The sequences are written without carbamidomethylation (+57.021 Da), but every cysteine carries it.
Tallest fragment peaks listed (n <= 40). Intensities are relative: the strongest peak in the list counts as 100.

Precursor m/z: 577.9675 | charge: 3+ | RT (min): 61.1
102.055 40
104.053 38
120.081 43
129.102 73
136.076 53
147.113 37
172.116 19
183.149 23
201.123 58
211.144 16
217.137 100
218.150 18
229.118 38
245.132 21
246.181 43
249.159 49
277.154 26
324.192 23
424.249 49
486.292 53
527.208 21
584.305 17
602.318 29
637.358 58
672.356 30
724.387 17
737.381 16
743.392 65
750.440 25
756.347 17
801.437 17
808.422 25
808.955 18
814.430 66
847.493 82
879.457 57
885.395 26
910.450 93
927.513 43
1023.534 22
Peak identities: 147.113 [y1] | 246.181 [y2] | 637.358 [y5] | 750.440 [y6] | 847.493 [y7] | 424.249 [y7 2+] | 584.305 [b6] | 756.347 [b8] | 885.395 [b9] | 129.102 [y1-H2O] | 527.208 [internal PGAN(+0.98)GE] | 602.318 [internal PLYLD] | 102.055 [imm. E] | 136.076 [imm. Y]
Peptide call: TKEPGAN(+0.98)GEPLYLDVK [strong]
Mods: deamidation on N7
Cleavages seen: 7 of 15
Neutral mass: 1730.881 Da
Residues whose order the peaks leave open: T1-A6, N7-G8, Y12-D14

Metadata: The sample was digested using trypsin. How were the spectra acquired? On Orbitrap Exploris 480, using HCD.